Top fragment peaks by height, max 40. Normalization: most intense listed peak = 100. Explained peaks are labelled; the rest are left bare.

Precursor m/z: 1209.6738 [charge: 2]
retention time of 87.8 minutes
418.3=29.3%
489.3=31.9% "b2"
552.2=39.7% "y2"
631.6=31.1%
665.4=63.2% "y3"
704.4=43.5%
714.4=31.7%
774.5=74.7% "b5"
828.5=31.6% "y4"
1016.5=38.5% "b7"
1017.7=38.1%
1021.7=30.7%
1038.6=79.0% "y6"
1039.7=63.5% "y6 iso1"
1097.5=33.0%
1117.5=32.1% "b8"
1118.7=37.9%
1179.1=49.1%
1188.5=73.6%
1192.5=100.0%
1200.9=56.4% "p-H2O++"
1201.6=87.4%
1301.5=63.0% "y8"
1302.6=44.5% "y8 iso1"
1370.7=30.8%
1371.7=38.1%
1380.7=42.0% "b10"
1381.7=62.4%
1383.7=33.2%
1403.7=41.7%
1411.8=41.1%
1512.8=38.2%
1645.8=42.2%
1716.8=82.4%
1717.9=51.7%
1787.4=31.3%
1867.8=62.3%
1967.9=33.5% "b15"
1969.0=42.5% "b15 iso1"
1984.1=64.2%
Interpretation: (tmtpro)-AITIANQTNC(mmts)PLYITK(tmtpro) [firm, 99%]
Modifications: a TMTpro tag on the N-terminus, methylthio (MMTS) blocking on C10 and a TMTpro tag on K16
Chemical formula: C95[13C]14H182N22[15N]4O30S2
Monoisotopic mass: 2417.3308 Da
Error: +0.9 ppm
Intensity explained: 38%
Protein: Dihydropyrimidinase-related protein 2 (DPYSL2, Q16555)
Protein positions: 239-254
Species: Homo sapiens

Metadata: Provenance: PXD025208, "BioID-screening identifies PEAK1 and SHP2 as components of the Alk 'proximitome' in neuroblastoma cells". The biological source of the sample is Homo sapiens. The sample: strain: neuroblastoma cell line expressing inducible ALK-BirA*; material: cells; extract: streptavidin pull-down of biotinylated proteins. The peptides come from proteins digested with trypsin. Instrument: Orbitrap Fusion Lumos (fragmentation by CID). Fragment tolerance: 0.5 m/z.